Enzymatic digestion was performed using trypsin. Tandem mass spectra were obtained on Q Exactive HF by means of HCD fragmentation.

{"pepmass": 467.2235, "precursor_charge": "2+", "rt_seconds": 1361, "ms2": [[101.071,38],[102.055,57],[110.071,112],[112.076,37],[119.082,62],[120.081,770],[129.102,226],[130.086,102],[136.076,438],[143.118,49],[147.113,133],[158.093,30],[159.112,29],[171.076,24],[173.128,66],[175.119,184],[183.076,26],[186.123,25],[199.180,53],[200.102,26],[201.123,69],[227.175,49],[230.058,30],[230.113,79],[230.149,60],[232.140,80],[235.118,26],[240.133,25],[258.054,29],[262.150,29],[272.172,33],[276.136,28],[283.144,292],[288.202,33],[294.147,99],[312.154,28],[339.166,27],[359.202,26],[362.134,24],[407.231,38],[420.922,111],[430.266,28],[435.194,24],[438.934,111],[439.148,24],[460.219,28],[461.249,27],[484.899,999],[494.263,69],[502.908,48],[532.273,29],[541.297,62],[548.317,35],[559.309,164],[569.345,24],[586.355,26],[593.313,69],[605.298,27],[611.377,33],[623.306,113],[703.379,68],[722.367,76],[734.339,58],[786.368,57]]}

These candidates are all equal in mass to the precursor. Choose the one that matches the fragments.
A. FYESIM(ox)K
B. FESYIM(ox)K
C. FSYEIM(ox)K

Answer: A
Matched b and y ion counts: 7 for A, 4 for B and 4 for C.

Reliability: 99%
Peak identities: immonium E = 102.055, immonium F = 120.081, y1-H2O = 129.102, y1-NH3 = 130.086, immonium Y = 136.076, y1 = 147.113, y2-CH4SO = 230.149, y2-H2O = 276.136, a2 = 283.144, y2 = 294.147, y5++ = 312.154, y3 = 407.231, y4-CH4SO = 430.266, y4 = 494.263, y5-CH4SO = 559.309, y5-H2O = 605.298, y5 = 623.306, y6-CH4SO = 722.367, y6 = 786.368